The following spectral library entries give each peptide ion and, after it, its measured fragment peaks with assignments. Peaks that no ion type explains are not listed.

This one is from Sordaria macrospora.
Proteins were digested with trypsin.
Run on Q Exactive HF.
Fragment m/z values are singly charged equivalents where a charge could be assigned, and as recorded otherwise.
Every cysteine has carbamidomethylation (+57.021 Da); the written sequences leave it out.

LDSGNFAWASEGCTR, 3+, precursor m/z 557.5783
120.081 = 45 (immonium F)
158.093 = 3 (y1-NH3)
159.078 = 8 (AS internal)
159.092 = 100 (immonium W)
175.120 = 26 (y1)
189.086 = 4 (SE-CO internal)
201.124 = 27 (a2)
217.082 = 3 (SE internal)
229.118 = 14 (b2)
230.129 = 5 (AW-CO internal)
258.124 = 3 (AW internal)
259.107 = 4 (SGN internal)
259.139 = 3 (y2-NH3)
493.220 = 47 (y4)
622.264 = 6 (y5)
709.295 = 41 (y6)
780.333 = 24 (y7)
Reliability: confident, 99%

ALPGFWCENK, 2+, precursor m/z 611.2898
86.097 = 100 (immonium L/I)
120.081 = 21 (immonium F)
127.087 = 5 (PG-CO internal)
129.103 = 24 (y1-H2O)
130.086 = 6 (y1-NH3)
147.113 = 8 (y1)
155.081 = 34 (PG internal)
157.134 = 43 (a2)
185.129 = 5 (b2)
261.156 = 8 (y2)
302.150 = 7 (PGF internal)
Reliability: confident, 99%

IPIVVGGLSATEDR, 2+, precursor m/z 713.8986
102.055 = 15 (immonium E)
171.150 = 25 (VV-CO internal)
175.120 = 37 (y1)
183.150 = 86 (a2)
185.165 = 6 (IV-CO internal)
199.145 = 5 (VV internal)
201.123 = 4 (LS internal)
211.145 = 100 (b2)
213.161 = 4 (IV internal)
228.133 = 5 (GGL internal)
290.149 = 5 (y2)
310.214 = 43 (PIV internal)
324.228 = 19 (b3)
395.301 = 8 (a4)
409.282 = 20 (PIVV internal)
423.296 = 16 (b4)
678.302 = 7 (y6)
848.409 = 6 (y8)
905.432 = 32 (y9)
1004.499 = 34 (y10)
1216.652 = 6 (y12)
Reliability: confident, 99%

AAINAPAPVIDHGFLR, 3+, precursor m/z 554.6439
115.087 = 55 (a2)
120.081 = 38 (immonium F)
143.081 = 49 (b2)
158.092 = 54 (y1-NH3)
175.119 = 68 (y1)
256.165 = 14 (b3)
283.141 = 14 (NAP internal)
299.172 = 19 (AIN internal)
310.210 = 10 (PVI internal)
370.207 = 13 (b4)
425.240 = 11 (PVID internal)
492.291 = 21 (y4)
629.352 = 82 (y5)
744.371 = 49 (y6)
857.461 = 38 (y7)
956.527 = 11 (y8)
1053.579 = 100 (y9)
Reliability: confident, 99%